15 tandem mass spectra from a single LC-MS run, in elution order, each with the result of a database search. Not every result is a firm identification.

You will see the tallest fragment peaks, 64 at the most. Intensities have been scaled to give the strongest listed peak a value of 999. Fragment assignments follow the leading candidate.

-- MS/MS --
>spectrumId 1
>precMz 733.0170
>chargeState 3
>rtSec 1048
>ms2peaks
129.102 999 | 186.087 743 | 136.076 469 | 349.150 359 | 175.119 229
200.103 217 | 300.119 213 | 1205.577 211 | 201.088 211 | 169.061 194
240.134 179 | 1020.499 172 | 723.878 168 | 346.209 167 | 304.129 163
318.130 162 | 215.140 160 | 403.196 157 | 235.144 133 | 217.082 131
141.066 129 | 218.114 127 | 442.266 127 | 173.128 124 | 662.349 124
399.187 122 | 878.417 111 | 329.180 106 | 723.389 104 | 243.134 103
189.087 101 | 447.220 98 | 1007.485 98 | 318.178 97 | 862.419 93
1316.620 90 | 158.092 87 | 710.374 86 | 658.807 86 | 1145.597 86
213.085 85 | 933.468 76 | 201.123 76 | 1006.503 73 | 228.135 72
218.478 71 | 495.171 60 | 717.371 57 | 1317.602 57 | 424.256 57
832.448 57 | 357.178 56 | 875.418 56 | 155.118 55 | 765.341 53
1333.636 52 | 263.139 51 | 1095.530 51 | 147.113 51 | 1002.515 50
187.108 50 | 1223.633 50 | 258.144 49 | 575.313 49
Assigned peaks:
129.102 y1-H2O
136.076 imm. Y
147.113 y1
158.092 a2
169.061 b2-NH3
186.087 b2
300.119 int(SET-H2O)
318.130 int(SET)
318.178 y3
329.180 int(TVQ)
349.150 b3
447.220 y4
575.313 y5
658.807 y13-NH3²⁺
662.349 y6
765.341 b7
862.419 y8
875.418 y17²⁺
933.468 y9
1020.499 y10
1205.577 y12
1316.620 y13-NH3
1317.602 b13-H2O
1333.636 y13
Sequence: ANYVSETVQGQSAEASKEGNK
Certainty: 0.99
PTMs: none; Molecular formula: C90H145N27O37; Precursor error: -0.1 ppm; Share of listed intensity explained: 52%; Cleavages seen: 14 of 20

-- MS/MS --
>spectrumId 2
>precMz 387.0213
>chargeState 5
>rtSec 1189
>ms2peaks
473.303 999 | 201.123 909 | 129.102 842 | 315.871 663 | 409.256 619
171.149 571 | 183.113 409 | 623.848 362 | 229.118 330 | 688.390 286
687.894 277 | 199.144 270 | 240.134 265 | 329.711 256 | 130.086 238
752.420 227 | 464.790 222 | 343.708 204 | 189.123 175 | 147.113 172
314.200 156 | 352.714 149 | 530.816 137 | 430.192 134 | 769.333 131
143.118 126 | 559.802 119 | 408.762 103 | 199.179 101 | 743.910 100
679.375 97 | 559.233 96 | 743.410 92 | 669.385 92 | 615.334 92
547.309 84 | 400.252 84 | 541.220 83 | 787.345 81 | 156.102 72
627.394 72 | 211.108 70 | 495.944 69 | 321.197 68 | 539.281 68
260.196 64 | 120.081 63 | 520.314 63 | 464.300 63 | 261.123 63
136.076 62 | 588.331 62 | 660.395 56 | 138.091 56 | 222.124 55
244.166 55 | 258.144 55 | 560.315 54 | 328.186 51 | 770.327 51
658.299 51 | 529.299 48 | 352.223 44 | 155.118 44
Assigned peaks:
129.102 y1-H2O
130.086 y1-NH3
136.076 imm. Y
147.113 y1
171.149 a2
199.144 b2
201.123 int(VE-CO)
211.108 int(VE-H2O)
229.118 int(VE)
240.134 int(EK-H2O)
258.144 int(EK)
260.196 y2
261.123 int(PY)
315.871 y7³⁺
328.186 b3
430.192 int(KADD)
464.790 y7-NH3²⁺
473.303 y7²⁺
520.314 y4
530.816 y8²⁺
588.331 y9²⁺
615.334 y10-NH3²⁺
623.848 y10²⁺
687.894 y11²⁺
688.390 y11²⁺ M+1
743.410 y12-H2O²⁺
743.910 y12-NH3²⁺
752.420 y12²⁺
Sequence: VVEVEKADDIRRPYIK as its M+1 isotope
Certainty: 0.99
PTMs: none; Molecular formula: C86H144N24O26; Share of listed intensity explained: 65%; Cleavages seen: 11 of 15

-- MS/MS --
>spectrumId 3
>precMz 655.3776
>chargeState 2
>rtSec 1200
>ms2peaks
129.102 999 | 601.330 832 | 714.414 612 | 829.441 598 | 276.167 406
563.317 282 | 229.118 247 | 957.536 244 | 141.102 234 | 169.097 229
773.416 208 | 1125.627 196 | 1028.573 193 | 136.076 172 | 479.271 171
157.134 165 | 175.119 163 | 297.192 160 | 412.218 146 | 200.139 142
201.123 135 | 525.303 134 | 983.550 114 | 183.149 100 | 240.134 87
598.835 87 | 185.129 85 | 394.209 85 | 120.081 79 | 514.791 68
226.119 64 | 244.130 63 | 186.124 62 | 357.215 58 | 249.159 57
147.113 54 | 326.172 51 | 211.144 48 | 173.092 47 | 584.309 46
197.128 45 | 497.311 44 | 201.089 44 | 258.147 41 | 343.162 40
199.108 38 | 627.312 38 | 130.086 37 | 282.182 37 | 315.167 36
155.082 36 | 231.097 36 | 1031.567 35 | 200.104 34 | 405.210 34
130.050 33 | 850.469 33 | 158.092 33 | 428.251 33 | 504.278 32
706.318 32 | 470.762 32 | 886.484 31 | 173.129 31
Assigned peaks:
141.102 int(AP-CO)
157.134 a2
158.092 y1-NH3
169.097 int(AP)
175.119 y1
183.149 int(LP-CO)
185.129 b2
197.128 int(PV)
200.139 int(AK)
201.123 int(DL-CO)
211.144 int(LP)
229.118 int(DL)
231.097 int(ET)
240.134 int(APA)
244.130 int(KD)
276.167 y2
282.182 b3
297.192 int(PAK)
315.167 int(AKD)
326.172 int(DLP)
357.215 int(KDL)
405.210 y3
412.218 int(PAKD)
428.251 int(AKDL)
470.762 y8-NH3²⁺
479.271 y8²⁺
504.278 y4
514.791 y9²⁺
525.303 int(PAKDL)
563.317 y10²⁺
584.309 y5-NH3
598.835 y11²⁺
601.330 y5
714.414 y6
829.441 y7
957.536 y8
1028.573 y9
1125.627 y10
Sequence: IAPAKDLPVETR
Certainty: 0.50
Could also be: LAPAKDLPVETR (confidence 0.50)

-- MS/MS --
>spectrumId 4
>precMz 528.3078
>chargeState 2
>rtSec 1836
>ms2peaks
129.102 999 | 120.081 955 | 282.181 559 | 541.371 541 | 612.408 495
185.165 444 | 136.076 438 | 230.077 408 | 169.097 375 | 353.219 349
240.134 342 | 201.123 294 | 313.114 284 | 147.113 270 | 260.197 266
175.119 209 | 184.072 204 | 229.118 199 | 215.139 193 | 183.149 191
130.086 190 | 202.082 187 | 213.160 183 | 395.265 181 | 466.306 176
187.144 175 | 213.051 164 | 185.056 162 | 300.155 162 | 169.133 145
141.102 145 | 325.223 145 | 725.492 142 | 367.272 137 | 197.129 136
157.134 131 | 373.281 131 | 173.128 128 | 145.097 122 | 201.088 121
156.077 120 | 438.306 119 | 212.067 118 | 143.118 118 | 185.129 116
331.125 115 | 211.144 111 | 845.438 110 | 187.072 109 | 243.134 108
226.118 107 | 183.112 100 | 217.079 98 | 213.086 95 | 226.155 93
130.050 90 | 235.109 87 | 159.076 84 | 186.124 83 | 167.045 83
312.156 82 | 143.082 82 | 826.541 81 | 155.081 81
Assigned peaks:
129.102 y1-H2O
130.086 y1-NH3
147.113 y1
202.082 a2
212.067 b2-H2O
213.051 b2-NH3
230.077 b2
240.134 int(APA)
260.197 y2
282.181 int(IAP)
313.114 b3-H2O
331.125 b3
353.219 int(IAPA)
373.281 y3
395.265 int(PALI)
541.371 y5
612.408 y6
725.492 y7
826.541 y8
Sequence: NDTIAPALIK
Certainty: 0.99
PTMs: none; Molecular formula: C47H82N12O15; Precursor error: -1.1 ppm; Share of listed intensity explained: 43%; Cleavages seen: 7 of 9

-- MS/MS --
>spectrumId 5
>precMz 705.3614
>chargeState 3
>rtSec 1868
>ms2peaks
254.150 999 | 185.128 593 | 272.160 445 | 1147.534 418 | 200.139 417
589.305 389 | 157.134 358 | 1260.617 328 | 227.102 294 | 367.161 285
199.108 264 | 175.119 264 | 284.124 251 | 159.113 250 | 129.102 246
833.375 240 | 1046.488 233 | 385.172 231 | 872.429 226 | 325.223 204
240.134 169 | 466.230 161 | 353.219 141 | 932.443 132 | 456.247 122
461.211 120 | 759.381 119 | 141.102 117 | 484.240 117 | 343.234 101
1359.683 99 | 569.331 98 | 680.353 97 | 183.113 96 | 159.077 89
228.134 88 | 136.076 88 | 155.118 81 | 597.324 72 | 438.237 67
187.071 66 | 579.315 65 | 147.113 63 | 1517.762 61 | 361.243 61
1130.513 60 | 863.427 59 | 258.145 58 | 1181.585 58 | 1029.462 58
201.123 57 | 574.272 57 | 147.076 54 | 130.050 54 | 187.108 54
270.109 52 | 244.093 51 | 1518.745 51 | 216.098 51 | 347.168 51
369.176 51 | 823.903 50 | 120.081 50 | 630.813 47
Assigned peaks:
157.134 a2
159.077 int(AS)
159.113 int(SV-CO)
175.119 y1
183.113 int(TV-H2O)
185.128 b2
187.071 int(EG)
187.108 int(SV)
199.108 int(PE-CO)
201.123 int(TV)
216.098 int(TN)
227.102 int(PE)
240.134 int(ASV-H2O)
254.150 b3-H2O
258.145 int(ASV)
272.160 b3
284.124 int(PEG)
347.168 y3
353.219 b4-H2O
385.172 int(PEGT)
461.211 y4
484.240 int(PEGTV)
569.331 a6
574.272 y10²⁺
579.315 b6-H2O
589.305 y5
597.324 b6
630.813 y11²⁺
680.353 y12²⁺
759.381 y14²⁺
823.903 y15²⁺
833.375 y7
863.427 y16-H2O²⁺
872.429 y16²⁺
932.443 y8
1029.462 y9-NH3
1046.488 y9
1130.513 y10-NH3
1147.534 y10
1260.617 y11
1359.683 y12
1517.762 y14
Sequence: LASVPEGTVLTNVEDKNGDR
Certainty: 0.99
PTMs: none; Molecular formula: C88H148N26O34; Precursor error: -1.3 ppm; Share of listed intensity explained: 76%; Cleavages seen: 15 of 19

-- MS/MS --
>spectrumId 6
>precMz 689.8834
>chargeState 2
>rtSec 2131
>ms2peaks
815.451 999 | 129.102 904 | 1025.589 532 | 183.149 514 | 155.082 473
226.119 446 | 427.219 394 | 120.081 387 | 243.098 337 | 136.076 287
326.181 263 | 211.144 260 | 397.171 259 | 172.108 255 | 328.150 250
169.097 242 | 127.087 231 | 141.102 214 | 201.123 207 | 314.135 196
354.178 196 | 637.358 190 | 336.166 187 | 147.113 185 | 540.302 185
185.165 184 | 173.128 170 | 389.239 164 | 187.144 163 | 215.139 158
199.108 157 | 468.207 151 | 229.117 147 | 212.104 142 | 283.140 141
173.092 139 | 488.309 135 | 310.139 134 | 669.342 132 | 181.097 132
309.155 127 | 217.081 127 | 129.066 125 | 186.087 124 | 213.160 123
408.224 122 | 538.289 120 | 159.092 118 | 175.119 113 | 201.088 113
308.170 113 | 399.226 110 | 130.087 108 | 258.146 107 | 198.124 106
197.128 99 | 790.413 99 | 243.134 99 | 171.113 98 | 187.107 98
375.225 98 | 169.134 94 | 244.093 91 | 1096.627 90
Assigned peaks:
129.066 b2
129.102 y1-H2O
130.087 y1-NH3
147.113 y1
186.087 b3
226.119 int(AGP)
258.146 y2-H2O
283.140 b4
310.139 int(PTE-H2O)
326.181 a5
328.150 int(PTE)
336.166 b5-H2O
354.178 b5
389.239 y3
399.226 y7-H2O²⁺
427.219 int(PTEV)
488.309 y4
538.289 int(PLPTE)
540.302 y10-NH3²⁺
637.358 int(PLPTEV)
669.342 int(PTEVLE)
815.451 y7
1025.589 y9
1096.627 y10
Sequence: GAGPAPLPTEVLEK
Certainty: 0.99
PTMs: none; Molecular formula: C62H103N15O20; Precursor error: +1.4 ppm; Share of listed intensity explained: 46%; Cleavages seen: 8 of 13

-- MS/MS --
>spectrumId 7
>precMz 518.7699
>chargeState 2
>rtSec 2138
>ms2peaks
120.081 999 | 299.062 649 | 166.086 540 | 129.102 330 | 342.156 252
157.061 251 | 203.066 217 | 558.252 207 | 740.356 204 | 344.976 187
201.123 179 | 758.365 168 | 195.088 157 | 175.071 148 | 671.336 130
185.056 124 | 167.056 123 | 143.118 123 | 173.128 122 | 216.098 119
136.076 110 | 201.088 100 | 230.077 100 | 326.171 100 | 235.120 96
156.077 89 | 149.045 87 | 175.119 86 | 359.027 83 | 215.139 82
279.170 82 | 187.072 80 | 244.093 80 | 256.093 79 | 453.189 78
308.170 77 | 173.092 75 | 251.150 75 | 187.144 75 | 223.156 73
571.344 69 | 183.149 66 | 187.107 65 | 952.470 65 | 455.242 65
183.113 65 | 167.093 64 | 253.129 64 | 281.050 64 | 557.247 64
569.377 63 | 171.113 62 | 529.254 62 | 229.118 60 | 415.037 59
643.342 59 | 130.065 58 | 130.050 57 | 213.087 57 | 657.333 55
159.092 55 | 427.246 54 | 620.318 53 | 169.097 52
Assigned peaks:
120.081 imm. F
166.086 y1
169.097 b2-NH3
244.093 int(GGE)
279.170 y2
558.252 b6
643.342 a7
671.336 b7
740.356 b8-H2O
758.365 b8
Sequence: KGGEGELSIF
Certainty: 0.80

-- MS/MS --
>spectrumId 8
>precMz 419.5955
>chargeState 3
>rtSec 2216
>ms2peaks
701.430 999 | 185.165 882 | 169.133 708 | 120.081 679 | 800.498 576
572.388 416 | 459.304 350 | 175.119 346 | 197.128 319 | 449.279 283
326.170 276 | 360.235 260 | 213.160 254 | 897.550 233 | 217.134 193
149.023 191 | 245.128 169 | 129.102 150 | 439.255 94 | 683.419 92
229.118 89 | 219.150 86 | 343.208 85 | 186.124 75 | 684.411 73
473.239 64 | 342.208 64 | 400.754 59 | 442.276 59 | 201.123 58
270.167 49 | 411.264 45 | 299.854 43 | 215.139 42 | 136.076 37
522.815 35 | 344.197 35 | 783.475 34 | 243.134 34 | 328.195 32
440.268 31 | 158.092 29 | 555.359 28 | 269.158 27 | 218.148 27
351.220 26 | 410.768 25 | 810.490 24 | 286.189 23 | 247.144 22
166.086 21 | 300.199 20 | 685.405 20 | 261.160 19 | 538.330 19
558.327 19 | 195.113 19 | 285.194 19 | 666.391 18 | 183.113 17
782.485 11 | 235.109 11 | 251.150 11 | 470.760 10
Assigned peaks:
120.081 imm. F
158.092 y1-NH3
169.133 int(PV-CO)
175.119 y1
185.165 a2
186.124 int(GK)
197.128 int(PV)
201.123 int(VE-CO)
213.160 b2
215.139 int(EI-CO)
217.134 int(FP-CO)
219.150 int(VF-CO)
229.118 int(VE)
243.134 int(EI)
245.128 int(FP)
247.144 int(VF)
285.194 int(VGK)
286.189 y2-NH3
299.854 y8³⁺
326.170 int(PVE)
343.208 y3-NH3
344.197 int(VFP)
351.220 y6²⁺
400.754 y7²⁺
439.255 int(PVEI)
442.276 y4-NH3
449.279 y8²⁺
459.304 y4
473.239 int(FPVE)
522.815 y9²⁺
555.359 y5-NH3
572.388 y5
683.419 y6-H2O
684.411 y6-NH3
701.430 y6
782.485 y7-H2O
783.475 y7-NH3
800.498 y7
897.550 b8
Sequence: LVFPVEIVGKR
Certainty: 0.99
PTMs: none; Molecular formula: C60H101N15O14; Precursor error: -0.5 ppm; Share of listed intensity explained: 87%; Cleavages seen: 8 of 10

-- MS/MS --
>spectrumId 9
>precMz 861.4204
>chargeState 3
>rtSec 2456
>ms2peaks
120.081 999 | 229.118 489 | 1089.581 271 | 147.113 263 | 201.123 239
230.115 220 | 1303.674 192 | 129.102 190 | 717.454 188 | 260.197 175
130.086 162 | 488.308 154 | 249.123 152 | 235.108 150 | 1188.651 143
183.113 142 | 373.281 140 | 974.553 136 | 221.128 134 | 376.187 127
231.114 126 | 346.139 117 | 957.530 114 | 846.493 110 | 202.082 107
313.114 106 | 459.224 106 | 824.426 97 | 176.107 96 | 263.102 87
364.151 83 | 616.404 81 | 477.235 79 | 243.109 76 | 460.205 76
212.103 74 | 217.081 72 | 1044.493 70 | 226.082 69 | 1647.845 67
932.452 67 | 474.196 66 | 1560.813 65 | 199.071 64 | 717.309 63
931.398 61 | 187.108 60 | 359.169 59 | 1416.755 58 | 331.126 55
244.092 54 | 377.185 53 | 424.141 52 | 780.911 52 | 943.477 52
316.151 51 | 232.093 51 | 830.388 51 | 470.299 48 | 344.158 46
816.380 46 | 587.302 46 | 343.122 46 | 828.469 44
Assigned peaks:
120.081 imm. F
129.102 y1-H2O
130.086 y1-NH3
147.113 y1
199.071 int(SE-H2O)
201.123 a2
202.082 int(NS)
212.103 int(TQ-H2O)
217.081 int(SE)
221.128 int(FT-CO)
229.118 b2
230.115 int(TQ)
231.114 int(FT-H2O)
232.093 int(SGS)
235.108 int(DF-CO)
243.109 int(QN)
244.092 int(DQ)
249.123 int(FT)
260.197 y2
263.102 int(DF)
313.114 int(NSE-H2O)
316.151 int(SLD)
331.126 int(NSE)
344.158 int(TQN)
346.139 int(DFT-H2O)
359.169 int(FTQ-H2O)
364.151 int(DFT)
373.281 y3
376.187 b3
377.185 int(FTQ)
459.224 b4-H2O
470.299 y4-H2O
477.235 b4
488.308 y4
616.404 y5
717.454 y6
780.911 y14²⁺
824.426 y15²⁺
846.493 y7
957.530 y8-NH3
974.553 y8
1089.581 y9
1188.651 y10
1303.674 y11
1416.755 y12
1560.813 y14
1647.845 y15
Sequence: LDFTQNSESGSLDVDQETKDLLK
Certainty: 0.99
PTMs: none; Molecular formula: C109H176N28O44; Precursor error: -0.1 ppm; Share of listed intensity explained: 86%; Cleavages seen: 17 of 22

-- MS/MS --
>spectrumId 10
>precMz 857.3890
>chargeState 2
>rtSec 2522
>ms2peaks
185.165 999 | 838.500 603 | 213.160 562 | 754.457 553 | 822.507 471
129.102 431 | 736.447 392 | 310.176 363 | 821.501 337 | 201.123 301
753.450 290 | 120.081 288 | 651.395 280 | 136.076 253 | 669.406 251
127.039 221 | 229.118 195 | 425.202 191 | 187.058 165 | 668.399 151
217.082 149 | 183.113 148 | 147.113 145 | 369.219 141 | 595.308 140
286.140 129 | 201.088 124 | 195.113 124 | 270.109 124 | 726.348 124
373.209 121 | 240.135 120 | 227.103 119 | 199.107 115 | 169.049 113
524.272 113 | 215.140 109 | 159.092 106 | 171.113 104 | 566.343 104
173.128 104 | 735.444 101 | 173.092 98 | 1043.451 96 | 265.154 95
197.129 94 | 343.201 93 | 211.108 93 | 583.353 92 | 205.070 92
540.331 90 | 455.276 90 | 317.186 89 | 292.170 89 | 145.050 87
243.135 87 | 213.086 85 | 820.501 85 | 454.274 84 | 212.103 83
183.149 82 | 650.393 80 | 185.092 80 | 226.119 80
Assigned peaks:
129.102 y1-H2O
136.076 imm. Y
147.113 y1
185.165 a2
213.160 b2
286.140 int(AVD)
310.176 y2
425.202 y3
524.272 y4
595.308 y5
726.348 y6
1043.451 y9
Sequence: LVIDDDGMEMAVDYK
Certainty: 0.99
PTMs: none; Molecular formula: C73H116N16O27S2; Precursor error: -0.2 ppm; Share of listed intensity explained: 30%; Cleavages seen: 8 of 14

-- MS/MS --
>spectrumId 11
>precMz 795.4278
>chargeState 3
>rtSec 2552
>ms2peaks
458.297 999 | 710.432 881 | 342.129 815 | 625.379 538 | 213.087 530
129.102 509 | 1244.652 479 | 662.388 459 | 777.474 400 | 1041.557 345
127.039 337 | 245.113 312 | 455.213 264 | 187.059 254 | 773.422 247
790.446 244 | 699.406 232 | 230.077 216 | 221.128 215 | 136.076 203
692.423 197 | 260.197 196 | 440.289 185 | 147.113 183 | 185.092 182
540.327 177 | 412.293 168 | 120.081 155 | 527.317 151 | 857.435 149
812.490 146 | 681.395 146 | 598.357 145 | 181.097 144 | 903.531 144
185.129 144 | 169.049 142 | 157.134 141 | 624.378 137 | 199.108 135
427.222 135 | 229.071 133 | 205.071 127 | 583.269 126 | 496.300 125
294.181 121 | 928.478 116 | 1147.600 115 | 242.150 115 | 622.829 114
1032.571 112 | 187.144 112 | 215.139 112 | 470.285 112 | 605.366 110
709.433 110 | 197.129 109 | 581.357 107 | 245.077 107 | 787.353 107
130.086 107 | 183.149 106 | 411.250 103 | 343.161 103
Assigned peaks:
120.081 imm. F
129.102 y1-H2O
130.086 y1-NH3
147.113 y1
157.134 a2
185.129 b2
260.197 y2
294.181 y5-H2O²⁺
342.129 int(PDE)
343.161 int(LND)
412.293 b4
440.289 y4-H2O
455.213 int(PDEI)
458.297 y4
527.317 b5
583.269 int(PDEIQ)
598.357 b6
605.366 y5
622.829 y11²⁺
662.388 y6
681.395 b7-H2O
699.406 b7
773.422 y7-NH3
790.446 y7
812.490 b8
903.531 y8
1032.571 y9
1041.557 b10
1147.600 y10
1244.652 y11
Sequence: IAKVDATLNDVPDEIQGFPTIK
Certainty: 0.99
PTMs: none; Molecular formula: C107H174N26O35; Precursor error: -0.8 ppm; Share of listed intensity explained: 51%; Cleavages seen: 17 of 21

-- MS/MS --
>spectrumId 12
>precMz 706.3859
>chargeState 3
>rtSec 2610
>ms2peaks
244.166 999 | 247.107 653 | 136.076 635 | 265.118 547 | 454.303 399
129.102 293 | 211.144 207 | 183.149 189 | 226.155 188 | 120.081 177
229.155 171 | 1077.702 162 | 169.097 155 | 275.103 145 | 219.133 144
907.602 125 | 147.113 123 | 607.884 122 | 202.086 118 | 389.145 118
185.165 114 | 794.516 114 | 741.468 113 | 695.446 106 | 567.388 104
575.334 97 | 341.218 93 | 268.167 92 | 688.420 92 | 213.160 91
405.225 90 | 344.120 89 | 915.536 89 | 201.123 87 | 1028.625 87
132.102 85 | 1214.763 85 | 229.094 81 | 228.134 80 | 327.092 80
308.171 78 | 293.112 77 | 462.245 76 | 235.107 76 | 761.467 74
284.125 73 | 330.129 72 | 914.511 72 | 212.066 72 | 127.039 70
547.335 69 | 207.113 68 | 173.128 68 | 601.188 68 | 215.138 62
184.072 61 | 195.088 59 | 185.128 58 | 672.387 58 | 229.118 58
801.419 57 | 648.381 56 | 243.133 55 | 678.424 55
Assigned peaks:
129.102 y1-H2O
136.076 imm. Y
147.113 y1
169.097 int(PA)
183.149 int(LP-CO)
185.165 int(LV-CO)
195.088 int(HG)
211.144 int(LP)
213.160 int(LV)
226.155 y2-H2O
228.134 int(VQ)
229.094 int(NN)
244.166 y2
265.118 a2
268.167 int(PAV)
275.103 b2-H2O
284.125 int(DPA)
293.112 b2
308.171 int(AVH)
341.218 int(LVQ)
344.120 int(NND)
389.145 b3-H2O
405.225 int(PAVH)
454.303 y4
462.245 int(PAVHG)
567.388 y5
575.334 int(PAVHGI)
607.884 y11²⁺
678.424 y6-NH3
695.446 y6
741.468 y14²⁺
794.516 y7
907.602 y8
1077.702 y10
1214.763 y11
Sequence: EYNNDPAVHGILVQLPLPK
Certainty: 0.99
PTMs: none; Molecular formula: C97H153N25O28; Precursor error: +2.0 ppm; Share of listed intensity explained: 68%; Cleavages seen: 11 of 18

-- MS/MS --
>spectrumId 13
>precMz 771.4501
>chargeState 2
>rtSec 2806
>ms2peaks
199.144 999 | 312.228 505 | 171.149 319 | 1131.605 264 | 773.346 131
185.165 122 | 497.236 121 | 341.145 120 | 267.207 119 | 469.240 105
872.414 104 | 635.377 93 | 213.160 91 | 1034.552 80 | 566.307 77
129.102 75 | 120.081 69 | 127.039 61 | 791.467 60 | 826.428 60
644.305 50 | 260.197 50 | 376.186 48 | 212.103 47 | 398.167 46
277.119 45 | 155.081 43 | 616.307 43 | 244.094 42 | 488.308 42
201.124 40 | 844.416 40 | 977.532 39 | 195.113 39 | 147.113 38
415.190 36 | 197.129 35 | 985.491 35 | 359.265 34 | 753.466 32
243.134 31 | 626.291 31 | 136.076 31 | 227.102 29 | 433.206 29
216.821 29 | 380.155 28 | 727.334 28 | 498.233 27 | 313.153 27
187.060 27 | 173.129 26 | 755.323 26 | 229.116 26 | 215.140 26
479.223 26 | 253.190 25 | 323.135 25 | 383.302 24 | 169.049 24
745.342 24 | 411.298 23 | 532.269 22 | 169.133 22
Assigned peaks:
120.081 imm. F
129.102 y1-H2O
147.113 y1
155.081 int(PG)
169.133 int(VP-CO)
171.149 a2
185.165 int(VI-CO)
197.129 int(VP)
199.144 b2
201.124 int(EV-CO)
212.103 int(PGG)
213.160 int(VI)
229.116 int(EV)
244.094 int(GGE)
260.197 y2
277.119 int(FE)
312.228 b3
341.145 int(PGGE)
359.265 y3
376.186 int(VFE)
383.302 a4
398.167 int(PGGEG)
411.298 b4
433.206 int(EGVF)
488.308 y4
497.236 int(PGGEGV)
566.307 y11²⁺
635.377 y5
791.467 y7
977.532 y9
1034.552 y10
1131.605 y11
Sequence: VVIVPGGEGVFEVLK
Certainty: 0.99
PTMs: none; Molecular formula: C73H120N16O20; Precursor error: -0.5 ppm; Share of listed intensity explained: 73%; Cleavages seen: 11 of 14

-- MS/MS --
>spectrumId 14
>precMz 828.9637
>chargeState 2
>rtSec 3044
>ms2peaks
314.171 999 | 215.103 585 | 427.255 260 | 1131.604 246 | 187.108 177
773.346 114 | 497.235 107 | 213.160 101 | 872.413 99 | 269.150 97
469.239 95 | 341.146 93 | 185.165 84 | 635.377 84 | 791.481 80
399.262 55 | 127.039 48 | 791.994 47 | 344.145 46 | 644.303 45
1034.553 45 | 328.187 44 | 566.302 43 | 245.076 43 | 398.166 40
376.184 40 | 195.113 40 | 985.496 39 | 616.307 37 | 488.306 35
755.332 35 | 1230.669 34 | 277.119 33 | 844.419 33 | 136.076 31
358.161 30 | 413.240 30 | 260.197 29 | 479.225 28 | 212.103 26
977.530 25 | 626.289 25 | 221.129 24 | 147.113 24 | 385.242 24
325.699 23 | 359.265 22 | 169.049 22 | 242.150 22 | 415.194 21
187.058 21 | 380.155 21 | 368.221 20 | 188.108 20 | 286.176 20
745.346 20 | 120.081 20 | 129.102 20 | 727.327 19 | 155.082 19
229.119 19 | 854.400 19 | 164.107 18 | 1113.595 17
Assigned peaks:
120.081 imm. F
129.102 y1-H2O
147.113 y1
155.082 int(PG)
185.165 int(VI-CO)
187.108 a2
212.103 int(PGG)
213.160 int(VI)
215.103 b2
229.119 int(EV)
260.197 y2
277.119 int(FE)
286.176 a3
314.171 b3
341.146 int(PGGE)
359.265 y3
376.184 int(VFE)
398.166 int(PGGEG)
399.262 a4
427.255 b4
488.306 y4
497.235 int(PGGEGV)
566.302 y11²⁺
635.377 y5
977.530 y9
1034.553 y10
1113.595 y11-H2O
1131.604 y11
1230.669 y12
Sequence: DVVIVPGGEGVFEVLK
Certainty: 0.99
PTMs: none; Molecular formula: C77H125N17O23; Precursor error: -0.3 ppm; Share of listed intensity explained: 71%; Cleavages seen: 11 of 15

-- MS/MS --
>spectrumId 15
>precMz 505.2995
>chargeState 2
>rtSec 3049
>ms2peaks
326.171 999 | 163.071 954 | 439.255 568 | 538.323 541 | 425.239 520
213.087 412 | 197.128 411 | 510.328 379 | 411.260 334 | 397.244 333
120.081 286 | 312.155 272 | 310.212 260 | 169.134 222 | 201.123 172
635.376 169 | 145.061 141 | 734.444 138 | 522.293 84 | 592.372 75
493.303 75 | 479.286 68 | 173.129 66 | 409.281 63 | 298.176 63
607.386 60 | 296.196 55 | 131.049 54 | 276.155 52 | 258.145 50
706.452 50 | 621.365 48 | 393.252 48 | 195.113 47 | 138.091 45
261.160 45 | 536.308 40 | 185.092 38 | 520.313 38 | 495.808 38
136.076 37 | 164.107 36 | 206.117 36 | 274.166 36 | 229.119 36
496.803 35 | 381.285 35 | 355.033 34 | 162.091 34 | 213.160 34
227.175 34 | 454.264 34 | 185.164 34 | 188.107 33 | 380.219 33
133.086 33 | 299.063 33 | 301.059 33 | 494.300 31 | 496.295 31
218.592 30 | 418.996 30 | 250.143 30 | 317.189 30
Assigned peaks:
145.061 y2-H2O
163.071 y2
169.134 a2
197.128 b2
258.145 y3-H2O
276.155 y3
310.212 int(IPV)
312.155 b3
326.171 int(PDL)
397.244 a4
425.239 b4
439.255 int(PDLI)
454.264 y5-H2O
496.295 parent-H2O²⁺
510.328 a5
520.313 b5-H2O
536.308 int(PDLIP)
538.323 b5
635.376 b6
706.452 a7
734.444 b7
Sequence: VPDLIPVISG
Certainty: 0.99
PTMs: none; Molecular formula: C47H80N10O14; Precursor error: -1.1 ppm; Share of listed intensity explained: 68%; Cleavages seen: 7 of 9

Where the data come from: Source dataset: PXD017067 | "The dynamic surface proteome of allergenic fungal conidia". Sample conditions: organism: Alternaria alternata; material: resting conidia. Proteins were subjected to digestion with trypsin. The instrument used was Q Exactive.